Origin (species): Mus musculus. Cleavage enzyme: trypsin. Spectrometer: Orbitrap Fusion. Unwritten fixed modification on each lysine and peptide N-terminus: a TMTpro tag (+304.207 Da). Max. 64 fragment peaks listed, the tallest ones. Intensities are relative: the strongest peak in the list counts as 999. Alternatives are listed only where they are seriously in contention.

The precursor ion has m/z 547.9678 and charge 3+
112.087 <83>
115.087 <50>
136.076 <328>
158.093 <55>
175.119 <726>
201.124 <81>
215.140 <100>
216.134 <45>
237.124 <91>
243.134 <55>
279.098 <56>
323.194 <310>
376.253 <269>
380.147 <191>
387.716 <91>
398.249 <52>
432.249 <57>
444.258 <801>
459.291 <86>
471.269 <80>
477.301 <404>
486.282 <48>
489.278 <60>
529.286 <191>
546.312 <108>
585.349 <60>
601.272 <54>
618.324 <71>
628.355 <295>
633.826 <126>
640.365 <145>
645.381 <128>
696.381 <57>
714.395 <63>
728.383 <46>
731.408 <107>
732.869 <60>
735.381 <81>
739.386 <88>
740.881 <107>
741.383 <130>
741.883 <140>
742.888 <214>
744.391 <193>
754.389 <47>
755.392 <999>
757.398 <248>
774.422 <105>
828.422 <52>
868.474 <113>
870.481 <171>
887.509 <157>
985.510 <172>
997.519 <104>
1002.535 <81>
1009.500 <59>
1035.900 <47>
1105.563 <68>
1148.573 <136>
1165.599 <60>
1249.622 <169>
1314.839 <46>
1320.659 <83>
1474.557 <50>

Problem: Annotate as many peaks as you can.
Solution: 175.12: y1 +R, 546.31: y4 +NTR, 645.38: y5 +V, 323.19: y5^2, 774.42: y6 +E, 387.72: y6^2, 887.51: y7 +I, 444.26: y7^2, 1002.54: y8 +D, 1165.60: y9 +Y, 633.83: y10^2 +T, 376.25: b1 +A, 477.30: b2 +T, 640.37: b3 +Y, 755.39: b4 +D, 868.47: b5 +I, 997.52: b6 +E, 158.09: y1-17, 529.29: y4-17, 628.36: y5-17, 757.40: y6-17, 870.48: y7-17, 985.51: y8-17, 1148.57: y9-17, 1249.62: y10-17, 459.29: b2-18, 215.14: internal IE-28, 243.13: internal IE, 279.10: internal YD, 380.15: internal TYD, 471.27: internal VNTR, 112.09: R-17 immonium, 136.08: Y immonium

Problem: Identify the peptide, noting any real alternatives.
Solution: ATYDIEVNTRR
P(correct): 99%

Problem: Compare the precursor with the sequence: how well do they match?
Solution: The computed m/z is 547.9675; the error is therefore +0.5 ppm.